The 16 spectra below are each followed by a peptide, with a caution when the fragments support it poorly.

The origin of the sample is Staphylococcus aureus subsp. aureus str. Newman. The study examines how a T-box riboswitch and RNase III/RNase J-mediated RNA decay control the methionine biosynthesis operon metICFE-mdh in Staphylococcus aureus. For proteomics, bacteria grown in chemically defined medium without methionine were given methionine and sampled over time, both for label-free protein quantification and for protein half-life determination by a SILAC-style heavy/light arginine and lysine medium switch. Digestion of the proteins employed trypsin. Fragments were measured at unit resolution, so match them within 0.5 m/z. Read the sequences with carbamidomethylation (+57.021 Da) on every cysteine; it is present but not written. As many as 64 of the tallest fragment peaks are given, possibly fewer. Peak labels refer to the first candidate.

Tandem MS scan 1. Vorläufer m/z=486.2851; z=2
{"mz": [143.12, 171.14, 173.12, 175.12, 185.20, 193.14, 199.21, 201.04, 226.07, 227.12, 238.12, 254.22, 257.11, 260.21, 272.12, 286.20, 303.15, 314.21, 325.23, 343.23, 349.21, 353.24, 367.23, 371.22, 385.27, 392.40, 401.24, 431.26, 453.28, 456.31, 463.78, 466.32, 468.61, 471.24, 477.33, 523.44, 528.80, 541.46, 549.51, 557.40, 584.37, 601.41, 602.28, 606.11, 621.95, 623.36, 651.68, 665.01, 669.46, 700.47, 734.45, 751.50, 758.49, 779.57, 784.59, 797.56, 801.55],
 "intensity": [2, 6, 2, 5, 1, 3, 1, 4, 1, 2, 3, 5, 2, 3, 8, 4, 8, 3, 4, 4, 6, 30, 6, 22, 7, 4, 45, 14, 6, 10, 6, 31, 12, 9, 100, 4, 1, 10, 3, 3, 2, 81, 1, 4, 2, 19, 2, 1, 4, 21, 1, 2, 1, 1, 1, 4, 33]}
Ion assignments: {"175.12": "y1", "303.15": "y2", "431.26": "y3", "601.41": "y5", "700.47": "y6", "801.55": "y7", "401.24": "y7^2", "171.14": "b2", "272.12": "b3", "371.22": "b4", "541.46": "b6", "669.46": "b7", "797.56": "b8", "286.20": "y2-NH3", "471.24": "y4-NH3", "584.37": "y5-NH3", "254.22": "b3-H2O", "353.24": "b4-H2O", "466.32": "b5-H2O", "523.44": "b6-H2O", "343.23": "a4", "456.31": "a5", "477.33": "precursor-H2O^2", "602.28": "y5 iso1"}
Sequences that fit:
1) AVTVIGQQR 99%
PTMs: none; Backbone bonds with an ion: 6 of 8; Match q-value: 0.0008; Protein's organism: Staphylococcus aureus

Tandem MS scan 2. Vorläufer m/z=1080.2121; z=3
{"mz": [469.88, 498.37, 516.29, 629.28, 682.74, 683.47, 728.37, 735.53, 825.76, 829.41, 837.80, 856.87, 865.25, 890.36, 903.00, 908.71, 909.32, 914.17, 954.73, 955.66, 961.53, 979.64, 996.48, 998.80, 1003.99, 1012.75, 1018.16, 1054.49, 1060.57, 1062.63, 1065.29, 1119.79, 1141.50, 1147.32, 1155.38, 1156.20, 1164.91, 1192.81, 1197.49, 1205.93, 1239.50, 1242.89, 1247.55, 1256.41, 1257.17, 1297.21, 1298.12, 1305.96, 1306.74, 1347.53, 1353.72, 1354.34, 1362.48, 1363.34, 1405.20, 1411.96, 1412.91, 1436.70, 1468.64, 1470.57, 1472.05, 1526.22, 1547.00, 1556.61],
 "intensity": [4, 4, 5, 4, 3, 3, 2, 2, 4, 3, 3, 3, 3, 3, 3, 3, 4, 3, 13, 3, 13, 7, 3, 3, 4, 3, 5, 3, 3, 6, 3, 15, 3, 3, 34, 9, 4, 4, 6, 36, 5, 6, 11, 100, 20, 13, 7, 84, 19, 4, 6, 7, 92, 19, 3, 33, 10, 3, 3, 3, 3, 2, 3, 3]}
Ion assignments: {"735.53": "y6", "996.48": "y8", "954.73": "y16^2", "1062.63": "y18^2", "1119.79": "y19^2", "1155.38": "y20^2", "1205.93": "y21^2", "1256.41": "y22^2", "1305.96": "y23^2", "1362.48": "y24^2", "1411.96": "y25^2", "516.29": "b5", "629.28": "b6", "728.37": "b7", "829.41": "b8", "1547.00": "b28^2", "1247.55": "y22-H2O^2 or y22-NH3^2"}
Sequences that fit:
1) GMDIVIVTTANTDEEARELLANFGMPFRK 99%
PTMs: none; Backbone bonds with an ion: 12 of 28; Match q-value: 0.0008; Protein's organism: Staphylococcus aureus

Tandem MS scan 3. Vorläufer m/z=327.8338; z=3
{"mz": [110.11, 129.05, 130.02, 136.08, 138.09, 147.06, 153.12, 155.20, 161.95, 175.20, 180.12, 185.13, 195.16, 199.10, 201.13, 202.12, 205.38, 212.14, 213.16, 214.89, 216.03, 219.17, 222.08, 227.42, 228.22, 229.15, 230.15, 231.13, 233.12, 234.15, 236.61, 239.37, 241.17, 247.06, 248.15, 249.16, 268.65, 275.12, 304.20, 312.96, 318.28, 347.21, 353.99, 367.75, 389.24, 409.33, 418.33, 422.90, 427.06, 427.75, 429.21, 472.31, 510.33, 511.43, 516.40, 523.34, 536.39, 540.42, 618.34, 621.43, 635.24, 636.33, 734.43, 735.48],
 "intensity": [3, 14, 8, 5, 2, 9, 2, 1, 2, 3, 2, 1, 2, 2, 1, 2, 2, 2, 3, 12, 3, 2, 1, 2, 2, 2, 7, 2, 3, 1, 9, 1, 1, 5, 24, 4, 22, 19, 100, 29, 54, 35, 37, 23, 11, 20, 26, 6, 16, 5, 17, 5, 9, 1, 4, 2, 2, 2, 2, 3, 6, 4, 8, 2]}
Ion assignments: {"147.06": "y1", "275.12": "y2", "268.65": "y4^2", "304.20": "y5^2", "427.06": "y7^2", "418.33": "b7^2", "129.05": "y1-H2O", "214.89": "b4-H2O^2", "409.33": "b7-H2O^2", "248.15": "a2", "347.21": "a3", "353.99": "y6^2 or b6^2"}
Sequences that fit:
1) KM[Oxidation]VANM[Oxidation]QK 50%

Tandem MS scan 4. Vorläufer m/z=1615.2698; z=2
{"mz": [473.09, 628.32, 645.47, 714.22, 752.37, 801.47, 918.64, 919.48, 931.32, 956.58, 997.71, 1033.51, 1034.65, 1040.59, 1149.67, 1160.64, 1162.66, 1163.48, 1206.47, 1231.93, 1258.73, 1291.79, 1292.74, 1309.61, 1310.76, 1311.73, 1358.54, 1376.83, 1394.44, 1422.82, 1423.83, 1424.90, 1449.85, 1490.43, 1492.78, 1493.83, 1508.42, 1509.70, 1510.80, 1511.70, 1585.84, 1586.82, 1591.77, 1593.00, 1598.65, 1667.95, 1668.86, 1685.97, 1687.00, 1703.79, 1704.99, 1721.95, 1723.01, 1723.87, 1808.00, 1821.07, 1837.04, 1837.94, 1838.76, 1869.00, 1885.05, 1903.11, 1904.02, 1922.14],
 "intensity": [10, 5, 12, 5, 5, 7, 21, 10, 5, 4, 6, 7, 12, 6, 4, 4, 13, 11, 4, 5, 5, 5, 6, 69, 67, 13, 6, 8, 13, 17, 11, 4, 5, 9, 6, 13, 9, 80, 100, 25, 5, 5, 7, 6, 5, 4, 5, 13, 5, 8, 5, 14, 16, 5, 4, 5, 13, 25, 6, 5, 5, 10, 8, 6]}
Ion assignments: {"645.47": "y6", "918.64": "y8", "1033.51": "y9", "1162.66": "y10", "1309.61": "y11", "1422.82": "y12", "1509.70": "y13", "1721.95": "y15", "1837.04": "y16", "801.47": "b9", "1808.00": "b18", "1291.79": "y11-H2O", "1292.74": "y11-NH3", "1492.78": "y13-NH3", "1591.77": "y14-NH3", "997.71": "b11-H2O", "1376.83": "b14-NH3", "1903.11": "b19-H2O", "919.48": "y8 iso1", "1163.48": "y10 iso1", "1310.76": "y11 iso1", "1423.83": "y12 iso1", "1723.01": "y15 iso1"}
Sequences that fit:
1) GGTTQAGLDTLSQYDLVSIFEDCLNAAVDR 90%
PTMs: only the fixed ones; Backbone bonds with an ion: 10 of 29; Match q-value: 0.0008; Protein's organism: Staphylococcus aureus

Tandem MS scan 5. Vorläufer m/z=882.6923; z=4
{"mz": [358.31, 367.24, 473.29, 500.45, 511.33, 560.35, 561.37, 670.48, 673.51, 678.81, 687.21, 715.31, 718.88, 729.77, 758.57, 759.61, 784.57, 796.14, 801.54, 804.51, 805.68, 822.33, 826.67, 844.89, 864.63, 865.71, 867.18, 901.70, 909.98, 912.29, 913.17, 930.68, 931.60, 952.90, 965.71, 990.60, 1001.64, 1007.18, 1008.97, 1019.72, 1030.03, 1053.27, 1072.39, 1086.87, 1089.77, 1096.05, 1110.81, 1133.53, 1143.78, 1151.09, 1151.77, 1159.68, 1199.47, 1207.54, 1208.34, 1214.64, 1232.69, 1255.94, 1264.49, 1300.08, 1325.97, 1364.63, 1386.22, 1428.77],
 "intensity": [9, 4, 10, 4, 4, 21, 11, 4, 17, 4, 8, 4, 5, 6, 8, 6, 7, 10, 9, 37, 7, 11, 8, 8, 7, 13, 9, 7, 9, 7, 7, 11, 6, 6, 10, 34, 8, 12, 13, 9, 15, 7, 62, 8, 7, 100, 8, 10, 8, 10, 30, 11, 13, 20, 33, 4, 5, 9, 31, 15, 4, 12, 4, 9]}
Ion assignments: {"358.31": "y3", "473.29": "y4", "560.35": "y5", "673.51": "y6", "801.54": "y7", "930.68": "y8", "1001.64": "y9", "901.70": "b16^2", "965.71": "b17^2", "1151.09": "b21^2", "1207.54": "b22^2", "1264.49": "b23^2", "1300.08": "b24^2", "1364.63": "b25^2", "784.57": "y7-NH3", "1159.68": "a10", "931.60": "y8 iso1"}
Sequences that fit:
1) AQQFINEEVQSVEDAIKGAQDIIAEQISDNPK 90%
PTMs: none; Backbone bonds with an ion: 11 of 31; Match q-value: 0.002; Protein's organism: Staphylococcus aureus

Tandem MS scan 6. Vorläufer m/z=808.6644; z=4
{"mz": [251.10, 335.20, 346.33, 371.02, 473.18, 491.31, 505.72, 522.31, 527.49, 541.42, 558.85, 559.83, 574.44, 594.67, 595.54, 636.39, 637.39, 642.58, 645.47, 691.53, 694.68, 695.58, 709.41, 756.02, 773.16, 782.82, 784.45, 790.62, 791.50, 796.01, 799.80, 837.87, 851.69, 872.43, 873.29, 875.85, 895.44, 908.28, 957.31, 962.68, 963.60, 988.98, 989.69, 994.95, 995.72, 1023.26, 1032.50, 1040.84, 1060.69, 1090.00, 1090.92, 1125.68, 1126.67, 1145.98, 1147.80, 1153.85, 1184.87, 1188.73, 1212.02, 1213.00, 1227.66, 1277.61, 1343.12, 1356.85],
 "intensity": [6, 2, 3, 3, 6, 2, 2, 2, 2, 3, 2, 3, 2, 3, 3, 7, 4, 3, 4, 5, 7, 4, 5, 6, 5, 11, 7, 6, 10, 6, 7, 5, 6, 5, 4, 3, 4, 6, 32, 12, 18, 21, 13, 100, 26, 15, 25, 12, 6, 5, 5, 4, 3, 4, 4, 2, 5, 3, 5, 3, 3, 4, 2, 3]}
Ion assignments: {"335.20": "y3", "1060.69": "y9", "1188.73": "y10", "1040.84": "y17^2", "1090.00": "y18^2", "994.95": "y25^3", "1032.50": "y26^3", "251.10": "b2", "988.98": "y25-NH3^3 or y25-H2O^3"}
Sequences that fit:
1) HLLGQMMNQVHQQQQELKELQNQLTSK 99%
PTMs: none; Backbone bonds with an ion: 7 of 26; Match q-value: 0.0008; Protein's organism: Staphylococcus aureus

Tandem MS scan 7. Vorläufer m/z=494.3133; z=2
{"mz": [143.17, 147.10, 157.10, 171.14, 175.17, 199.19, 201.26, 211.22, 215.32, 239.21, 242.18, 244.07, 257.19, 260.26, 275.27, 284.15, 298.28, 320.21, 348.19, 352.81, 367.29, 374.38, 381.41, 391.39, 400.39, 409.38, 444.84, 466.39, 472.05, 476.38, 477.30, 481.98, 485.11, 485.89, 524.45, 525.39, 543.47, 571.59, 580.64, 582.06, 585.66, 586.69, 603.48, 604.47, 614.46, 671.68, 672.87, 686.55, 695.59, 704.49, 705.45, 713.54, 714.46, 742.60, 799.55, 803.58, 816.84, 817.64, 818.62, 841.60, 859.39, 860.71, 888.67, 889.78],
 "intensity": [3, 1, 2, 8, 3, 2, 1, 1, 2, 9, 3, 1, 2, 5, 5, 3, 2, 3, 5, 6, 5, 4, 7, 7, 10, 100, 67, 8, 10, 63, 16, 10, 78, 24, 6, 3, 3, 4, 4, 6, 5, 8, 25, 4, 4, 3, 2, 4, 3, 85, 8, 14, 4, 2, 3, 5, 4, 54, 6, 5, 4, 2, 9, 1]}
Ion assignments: {"147.10": "y1", "275.27": "y2", "374.38": "y3", "603.48": "y5", "704.49": "y6", "352.81": "y6^2", "817.64": "y7", "409.38": "y7^2", "888.67": "y8", "444.84": "y8^2", "171.14": "b2", "614.46": "b6", "713.54": "b7", "841.60": "b8", "686.55": "y6-H2O", "799.55": "y7-H2O", "400.39": "y7-H2O^2", "367.29": "b4-H2O", "695.59": "b7-H2O", "143.17": "a2", "485.11": "precursor-H2O^2", "604.47": "y5 iso1", "705.45": "y6 iso1", "714.46": "b7 iso1", "818.62": "y7 iso1", "889.78": "y8 iso1"}
Sequences that fit:
1) VAITTQVKK 99%
PTMs: none; Backbone bonds with an ion: 7 of 8; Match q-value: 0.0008; Protein's organism: Staphylococcus aureus

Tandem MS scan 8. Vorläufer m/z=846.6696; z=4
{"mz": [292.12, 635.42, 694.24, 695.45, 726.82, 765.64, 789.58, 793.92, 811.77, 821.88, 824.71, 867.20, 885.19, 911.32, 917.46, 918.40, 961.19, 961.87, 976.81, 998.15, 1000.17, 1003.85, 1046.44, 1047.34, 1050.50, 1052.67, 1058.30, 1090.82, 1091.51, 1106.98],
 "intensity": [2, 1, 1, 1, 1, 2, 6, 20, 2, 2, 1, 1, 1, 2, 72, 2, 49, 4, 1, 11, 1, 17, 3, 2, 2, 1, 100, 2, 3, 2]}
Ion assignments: {"821.88": "y14^2", "1046.44": "y17^2", "917.46": "y23^3", "961.19": "y24^3", "1003.85": "y25^3", "1058.30": "y26^3"}
Sequences that fit:
1) LVYQMPTEDESREYLALGLQSIWDENKR 90%
PTMs: none; Backbone bonds with an ion: 6 of 27; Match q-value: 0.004; Protein's organism: Staphylococcus aureus

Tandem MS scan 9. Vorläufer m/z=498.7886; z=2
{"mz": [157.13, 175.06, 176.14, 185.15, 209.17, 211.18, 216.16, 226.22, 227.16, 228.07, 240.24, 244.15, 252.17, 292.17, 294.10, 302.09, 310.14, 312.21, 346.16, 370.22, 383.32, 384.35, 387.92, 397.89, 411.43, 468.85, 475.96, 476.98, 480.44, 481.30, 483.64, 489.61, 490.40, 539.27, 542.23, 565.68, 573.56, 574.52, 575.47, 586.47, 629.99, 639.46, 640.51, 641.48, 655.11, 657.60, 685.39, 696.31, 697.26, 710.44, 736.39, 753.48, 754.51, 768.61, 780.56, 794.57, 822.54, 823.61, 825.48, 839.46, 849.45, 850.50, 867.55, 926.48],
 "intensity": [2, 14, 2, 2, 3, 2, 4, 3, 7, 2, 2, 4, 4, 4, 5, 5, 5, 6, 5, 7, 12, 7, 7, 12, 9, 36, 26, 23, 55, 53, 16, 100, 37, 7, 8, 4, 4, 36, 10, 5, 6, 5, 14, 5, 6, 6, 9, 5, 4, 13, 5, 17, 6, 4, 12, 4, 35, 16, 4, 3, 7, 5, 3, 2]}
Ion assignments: {"175.06": "y1", "312.21": "y2", "411.43": "y3", "539.27": "y4", "640.51": "y5", "753.48": "y6", "244.15": "b2", "586.47": "b5", "685.39": "b6", "822.54": "b7", "157.13": "y1-H2O", "736.39": "y6-NH3", "226.22": "b2-H2O", "227.16": "b2-NH3", "216.16": "a2", "489.61": "precursor-H2O^2", "641.48": "y5 iso1", "754.51": "y6 iso1", "823.61": "b7 iso1"}
Sequences that fit:
1) SRITQVHR 99%
PTMs: none; Backbone bonds with an ion: 6 of 7; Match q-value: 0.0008; Protein's organism: Staphylococcus aureus

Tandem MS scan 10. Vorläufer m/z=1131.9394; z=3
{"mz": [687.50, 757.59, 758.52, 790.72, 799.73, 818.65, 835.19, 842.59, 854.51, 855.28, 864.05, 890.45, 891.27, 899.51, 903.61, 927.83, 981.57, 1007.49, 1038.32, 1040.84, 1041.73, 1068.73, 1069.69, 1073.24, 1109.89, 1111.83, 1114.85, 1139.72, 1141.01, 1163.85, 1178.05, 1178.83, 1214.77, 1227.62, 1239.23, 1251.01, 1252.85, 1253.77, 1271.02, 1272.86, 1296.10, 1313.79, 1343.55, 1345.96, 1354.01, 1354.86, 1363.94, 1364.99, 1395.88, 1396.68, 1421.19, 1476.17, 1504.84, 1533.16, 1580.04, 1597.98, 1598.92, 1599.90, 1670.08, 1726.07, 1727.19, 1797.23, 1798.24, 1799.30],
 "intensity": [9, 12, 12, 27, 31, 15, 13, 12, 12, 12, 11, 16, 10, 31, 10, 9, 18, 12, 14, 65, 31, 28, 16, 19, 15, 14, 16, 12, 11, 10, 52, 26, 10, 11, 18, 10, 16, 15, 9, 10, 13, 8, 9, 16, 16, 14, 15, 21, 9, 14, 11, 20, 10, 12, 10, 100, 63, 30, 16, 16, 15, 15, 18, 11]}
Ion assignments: {"687.50": "y7", "818.65": "y8", "981.57": "y9", "1068.73": "y10", "1139.72": "y11", "1252.85": "y12", "1354.01": "y13", "1597.98": "y15", "1726.07": "y17", "1178.05": "y23^2", "1227.62": "y24^2", "1040.84": "b9", "1251.01": "b11", "1363.94": "b12", "1421.19": "b13", "1797.23": "b17", "899.51": "b17^2", "1163.85": "b22^2", "1109.89": "a10", "799.73": "y15^2 or a7", "835.19": "y16^2 or b15^2", "1041.73": "b9 iso1", "1069.69": "y10 iso1", "1253.77": "y12 iso1", "1354.86": "y13 iso1", "1598.92": "y15 iso1", "1727.19": "y17 iso1", "1798.24": "b17 iso1"}
Sequences that fit:
1) LLTEEKLNVPLIGFTGAPFTLASYMIEGGPSK 90%
PTMs: none; Backbone bonds with an ion: 14 of 31; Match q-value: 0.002; Protein's organism: Staphylococcus aureus

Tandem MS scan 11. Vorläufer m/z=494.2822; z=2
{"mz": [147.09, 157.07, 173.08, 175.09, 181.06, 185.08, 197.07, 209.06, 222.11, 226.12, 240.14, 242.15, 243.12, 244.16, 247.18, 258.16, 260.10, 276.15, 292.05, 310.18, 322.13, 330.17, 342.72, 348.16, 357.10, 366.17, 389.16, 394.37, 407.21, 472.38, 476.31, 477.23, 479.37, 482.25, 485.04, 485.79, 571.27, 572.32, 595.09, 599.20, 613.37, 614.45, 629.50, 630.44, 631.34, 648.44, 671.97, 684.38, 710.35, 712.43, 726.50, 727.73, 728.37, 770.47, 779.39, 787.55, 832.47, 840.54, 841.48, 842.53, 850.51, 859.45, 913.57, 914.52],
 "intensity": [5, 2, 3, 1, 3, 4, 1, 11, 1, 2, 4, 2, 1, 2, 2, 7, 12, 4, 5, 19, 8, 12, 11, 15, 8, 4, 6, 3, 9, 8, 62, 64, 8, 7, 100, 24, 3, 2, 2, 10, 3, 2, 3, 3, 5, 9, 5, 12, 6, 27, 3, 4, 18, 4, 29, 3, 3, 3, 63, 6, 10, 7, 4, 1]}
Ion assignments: {"147.09": "y1", "276.15": "y2", "389.16": "y3", "631.34": "y5", "357.10": "b3", "599.20": "b5", "712.43": "b6", "841.48": "b7", "258.16": "y2-H2O", "613.37": "y5-H2O", "173.08": "a2", "571.27": "a5", "684.38": "a6", "842.53": "b7 iso1"}
Sequences that fit:
1) SLRQNLEK 99%
PTMs: none; Backbone bonds with an ion: 4 of 7; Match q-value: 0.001; Protein's organism: Staphylococcus aureus

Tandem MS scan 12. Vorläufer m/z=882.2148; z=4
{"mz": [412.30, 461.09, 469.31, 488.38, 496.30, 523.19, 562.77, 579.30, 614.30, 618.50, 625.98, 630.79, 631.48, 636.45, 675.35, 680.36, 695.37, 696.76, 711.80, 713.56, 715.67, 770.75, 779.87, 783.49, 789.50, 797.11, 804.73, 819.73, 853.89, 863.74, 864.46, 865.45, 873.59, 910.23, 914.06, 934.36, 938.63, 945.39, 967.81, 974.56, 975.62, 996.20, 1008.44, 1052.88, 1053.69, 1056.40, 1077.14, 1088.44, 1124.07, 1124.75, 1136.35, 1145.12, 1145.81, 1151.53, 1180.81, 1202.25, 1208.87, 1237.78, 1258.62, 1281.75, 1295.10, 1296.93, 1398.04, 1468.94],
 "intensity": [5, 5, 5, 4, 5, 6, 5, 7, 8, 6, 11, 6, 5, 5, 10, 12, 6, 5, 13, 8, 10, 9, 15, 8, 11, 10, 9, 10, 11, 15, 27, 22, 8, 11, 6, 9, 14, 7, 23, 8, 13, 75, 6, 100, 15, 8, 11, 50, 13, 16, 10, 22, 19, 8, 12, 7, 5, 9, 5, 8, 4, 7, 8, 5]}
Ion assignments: {"910.23": "y16^2", "967.81": "y17^2", "996.20": "y18^2", "1052.88": "y19^2", "1088.44": "y20^2", "1145.12": "y21^2", "1295.10": "y23^2", "863.74": "y23^3", "713.56": "b6", "938.63": "b8", "1124.75": "b9", "1237.78": "b10", "797.11": "b14^2", "1136.35": "y21-H2O^2", "695.37": "b6-H2O", "975.62": "b17-H2O^2 or y26-H2O^3"}
Sequences that fit:
1) VKLEDQPQWINALGDFIQAVPERVDALVM[Oxidation]SK 45%
2) VKLEDQPQWLNALGDFIQAVPERVDALVM[Oxidation]SK 45%
Leucine and isoleucine cannot be told apart here.

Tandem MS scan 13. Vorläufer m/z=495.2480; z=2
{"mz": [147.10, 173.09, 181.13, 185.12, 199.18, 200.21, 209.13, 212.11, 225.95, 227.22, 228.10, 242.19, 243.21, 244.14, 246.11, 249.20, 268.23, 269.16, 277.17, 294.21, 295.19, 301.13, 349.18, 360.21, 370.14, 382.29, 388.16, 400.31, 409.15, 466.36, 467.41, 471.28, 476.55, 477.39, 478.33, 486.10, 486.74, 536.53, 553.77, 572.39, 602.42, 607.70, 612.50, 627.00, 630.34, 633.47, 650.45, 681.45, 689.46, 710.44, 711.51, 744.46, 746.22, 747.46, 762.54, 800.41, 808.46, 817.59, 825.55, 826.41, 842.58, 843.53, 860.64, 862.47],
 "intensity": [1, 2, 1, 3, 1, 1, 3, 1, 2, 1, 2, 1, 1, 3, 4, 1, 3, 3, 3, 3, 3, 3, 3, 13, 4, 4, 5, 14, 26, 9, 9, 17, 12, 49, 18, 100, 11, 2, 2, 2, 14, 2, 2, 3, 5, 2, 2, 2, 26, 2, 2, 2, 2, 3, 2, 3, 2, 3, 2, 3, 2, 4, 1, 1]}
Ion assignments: {"246.11": "y2", "360.21": "y3", "602.42": "y5", "689.46": "y6", "817.59": "y7", "409.15": "y7^2", "173.09": "b2", "301.13": "b3", "388.16": "b4", "630.34": "b6", "744.46": "b7", "843.53": "b8", "471.28": "y4-H2O", "800.41": "y7-NH3", "400.31": "y7-H2O^2", "370.14": "b4-H2O", "826.41": "b8-NH3", "486.10": "precursor-H2O^2"}
Sequences that fit:
1) GDQSLENVK 99%
PTMs: none; Backbone bonds with an ion: 6 of 8; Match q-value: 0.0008; Protein's organism: Staphylococcus aureus

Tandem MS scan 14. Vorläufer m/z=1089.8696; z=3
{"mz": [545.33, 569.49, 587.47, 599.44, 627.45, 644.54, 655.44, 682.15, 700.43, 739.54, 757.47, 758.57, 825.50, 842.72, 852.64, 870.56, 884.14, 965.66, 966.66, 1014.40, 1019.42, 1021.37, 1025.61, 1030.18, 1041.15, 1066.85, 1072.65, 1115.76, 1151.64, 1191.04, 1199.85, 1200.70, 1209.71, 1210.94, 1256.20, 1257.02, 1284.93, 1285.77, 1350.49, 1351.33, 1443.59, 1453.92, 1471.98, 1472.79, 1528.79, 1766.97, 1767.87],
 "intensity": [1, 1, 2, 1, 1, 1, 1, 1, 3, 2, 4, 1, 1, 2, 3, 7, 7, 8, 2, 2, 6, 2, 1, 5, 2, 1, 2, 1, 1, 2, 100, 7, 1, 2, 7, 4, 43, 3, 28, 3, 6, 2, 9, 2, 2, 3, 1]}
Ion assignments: {"599.44": "y5", "1766.97": "y15", "884.14": "y15^2", "965.66": "y16^2", "1030.18": "y17^2", "1199.85": "y20^2", "1256.20": "y21^2", "1284.93": "y22^2", "1350.49": "y23^2", "1471.98": "y25^2", "1019.42": "y26^3", "700.43": "b6", "757.47": "b7", "870.56": "b8", "1209.71": "b11", "739.54": "b7-H2O", "852.64": "b8-H2O", "758.57": "b7 iso1", "1767.87": "y15 iso1"}
Sequences that fit:
1) VLIGWMGLPEIEYPTDNEGWAHCLTIPR 90%
PTMs: only the fixed ones; Backbone bonds with an ion: 10 of 27; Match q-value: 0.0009; Protein's organism: Staphylococcus aureus

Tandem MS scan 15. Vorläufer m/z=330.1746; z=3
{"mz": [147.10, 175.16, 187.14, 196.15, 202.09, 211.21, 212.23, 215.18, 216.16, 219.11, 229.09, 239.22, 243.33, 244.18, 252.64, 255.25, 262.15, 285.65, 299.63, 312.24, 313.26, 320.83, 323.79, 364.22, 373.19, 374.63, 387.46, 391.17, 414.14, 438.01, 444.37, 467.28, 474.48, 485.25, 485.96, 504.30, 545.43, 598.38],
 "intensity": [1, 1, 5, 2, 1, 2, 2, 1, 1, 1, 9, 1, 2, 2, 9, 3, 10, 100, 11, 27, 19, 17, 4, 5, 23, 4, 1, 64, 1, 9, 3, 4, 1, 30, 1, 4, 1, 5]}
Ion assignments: {"262.15": "y2", "391.17": "y3", "504.30": "y4", "252.64": "y4^2", "438.01": "y7^2", "485.25": "b4", "598.38": "b5", "299.63": "b5^2", "364.22": "b6^2", "373.19": "y3-H2O", "467.28": "b4-H2O"}
Sequences that fit:
1) IHSFIEDK 99%
PTMs: none; Backbone bonds with an ion: 4 of 7; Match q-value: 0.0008; Protein's organism: Staphylococcus aureus

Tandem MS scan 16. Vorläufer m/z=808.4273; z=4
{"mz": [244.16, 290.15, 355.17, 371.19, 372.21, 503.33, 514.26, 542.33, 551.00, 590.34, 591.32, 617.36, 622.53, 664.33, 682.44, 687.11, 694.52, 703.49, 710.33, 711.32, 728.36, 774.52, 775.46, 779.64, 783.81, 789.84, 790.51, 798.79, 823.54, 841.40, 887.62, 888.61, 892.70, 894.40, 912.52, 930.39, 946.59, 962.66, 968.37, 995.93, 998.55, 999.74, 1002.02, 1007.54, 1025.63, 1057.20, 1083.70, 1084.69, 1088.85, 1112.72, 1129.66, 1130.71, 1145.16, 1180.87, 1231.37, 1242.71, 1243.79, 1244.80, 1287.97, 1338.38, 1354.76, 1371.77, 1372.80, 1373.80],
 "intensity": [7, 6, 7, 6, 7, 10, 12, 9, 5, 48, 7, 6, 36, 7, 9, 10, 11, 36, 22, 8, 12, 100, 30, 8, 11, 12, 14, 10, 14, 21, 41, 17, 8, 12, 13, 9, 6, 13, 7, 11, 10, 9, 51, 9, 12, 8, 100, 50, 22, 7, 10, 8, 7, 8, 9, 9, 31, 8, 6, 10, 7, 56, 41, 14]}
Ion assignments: {"617.36": "y10^2", "703.49": "y12^2", "1088.85": "y19^2", "1145.16": "y20^2", "1180.87": "y21^2", "1231.37": "y22^2", "1287.97": "y23^2", "1338.38": "y24^2", "892.70": "y24^3", "930.39": "y25^3", "968.37": "y26^3", "1002.02": "y27^3", "728.36": "b14^2", "1057.20": "b20^2", "371.19": "y3-H2O", "372.21": "y3-NH3", "1112.72": "b21-H2O^2"}
Sequences that fit:
1) VKTNLTLTAIAEAEKIEATDEDIDKELEK 98%
PTMs: none; Backbone bonds with an ion: 13 of 28; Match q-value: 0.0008; Protein's organism: Staphylococcus aureus